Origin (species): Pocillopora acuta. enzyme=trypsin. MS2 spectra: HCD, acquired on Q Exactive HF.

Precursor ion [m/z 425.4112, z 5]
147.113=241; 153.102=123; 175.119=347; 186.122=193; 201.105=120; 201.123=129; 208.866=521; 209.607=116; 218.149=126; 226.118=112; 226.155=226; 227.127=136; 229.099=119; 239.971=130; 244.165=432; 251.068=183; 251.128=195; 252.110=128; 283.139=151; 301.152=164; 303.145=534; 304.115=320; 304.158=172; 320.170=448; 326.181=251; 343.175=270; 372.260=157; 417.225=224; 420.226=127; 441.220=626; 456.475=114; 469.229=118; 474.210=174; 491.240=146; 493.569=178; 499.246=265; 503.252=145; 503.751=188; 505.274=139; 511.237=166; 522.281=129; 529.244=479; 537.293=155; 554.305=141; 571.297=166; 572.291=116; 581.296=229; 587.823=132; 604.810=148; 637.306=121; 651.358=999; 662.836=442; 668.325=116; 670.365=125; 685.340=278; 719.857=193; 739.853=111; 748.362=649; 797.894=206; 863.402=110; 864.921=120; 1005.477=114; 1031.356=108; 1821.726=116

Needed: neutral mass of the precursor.
The m/z less the proton mass (1.00728), all multiplied by 5, is 2122.020 Da.

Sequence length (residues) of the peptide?
18 residues long.

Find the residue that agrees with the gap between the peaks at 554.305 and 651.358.
The gap is 97.053, which matches proline (P), residue mass 97.053.

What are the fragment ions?
175.119 y1
304.158 y2
441.220 y3
554.305 y4
651.358 y5
326.181 y5++
1005.477 y8
503.252 y8++
581.296 y9++
662.836 y10++
719.857 y11++
748.362 y12++
499.246 y12+++
797.894 y13++
863.402 y14++
301.152 b3
529.244 b5
685.340 b7
343.175 b7++
572.291 y9-H2O++
739.853 y12-NH3++
283.139 b3-H2O
511.237 b5-H2O
186.122 internal GK
201.105 internal PM-CO
226.155 internal KP
229.099 internal PM
320.170 internal YR
417.225 internal YRP

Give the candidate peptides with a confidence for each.
1. DGKPMVGNYRPPC(+57.02)PLHER [0.99]

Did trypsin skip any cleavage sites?
No, none.